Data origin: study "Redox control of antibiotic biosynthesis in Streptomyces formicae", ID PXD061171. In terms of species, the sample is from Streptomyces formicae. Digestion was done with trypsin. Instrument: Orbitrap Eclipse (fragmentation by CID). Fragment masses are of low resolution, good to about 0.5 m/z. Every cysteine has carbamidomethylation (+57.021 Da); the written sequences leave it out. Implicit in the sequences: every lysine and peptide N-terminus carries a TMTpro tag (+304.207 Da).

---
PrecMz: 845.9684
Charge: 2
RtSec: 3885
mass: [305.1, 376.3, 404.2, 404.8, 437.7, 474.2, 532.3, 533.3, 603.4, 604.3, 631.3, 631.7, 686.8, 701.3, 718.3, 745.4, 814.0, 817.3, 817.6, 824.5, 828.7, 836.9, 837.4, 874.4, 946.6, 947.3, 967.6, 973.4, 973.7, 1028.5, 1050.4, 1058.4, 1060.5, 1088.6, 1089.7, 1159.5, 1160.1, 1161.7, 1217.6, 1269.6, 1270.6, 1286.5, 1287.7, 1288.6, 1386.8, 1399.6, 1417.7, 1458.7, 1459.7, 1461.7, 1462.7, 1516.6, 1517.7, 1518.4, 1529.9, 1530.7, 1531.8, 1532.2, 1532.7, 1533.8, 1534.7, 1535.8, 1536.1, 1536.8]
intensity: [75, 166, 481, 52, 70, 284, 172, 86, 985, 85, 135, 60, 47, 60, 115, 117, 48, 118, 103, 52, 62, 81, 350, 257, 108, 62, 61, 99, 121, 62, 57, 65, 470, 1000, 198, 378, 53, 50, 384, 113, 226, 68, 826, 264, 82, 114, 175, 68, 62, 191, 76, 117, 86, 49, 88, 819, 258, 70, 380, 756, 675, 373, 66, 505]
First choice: VQVNEVDESLVR, firm
Mods: only the fixed ones | Elemental formula: C66[13C]7H124N18[15N]2O25 | Monoisotopic mass: 1689.9222 Da | Error: +0.0 ppm | Cleavages seen: 9 of 11 | Source protein: Trypsin-co-occurring domain-containing protein (KY5_6429, A0A291QIT7) | Location: 25-36 | Organism: Streptomyces formicae
Peaks accounted for: 1088.6 -> b7, 603.4 -> y5 or a3, 1287.7 -> y11, 404.2 -> b1, 1060.5 -> y9, 1217.6 -> b8, 1159.5 -> y10, 837.4 -> precursor-H2O^2, 474.2 -> y4, 1288.6 -> y11+i, 874.4 -> b5, 1270.6 -> y11-NH3, 1089.7 -> b7+i, 1417.7 -> b10, 532.3 -> b2, 376.3 -> a1, 631.3 -> b3, 817.3 -> y7, 745.4 -> b4, 718.3 -> y6, 1399.6 -> b10-H2O, 1269.6 -> y11-H2O, 946.6 -> y8, 973.4 -> b6, 1286.5 -> b9-H2O, 701.3 -> y6-NH3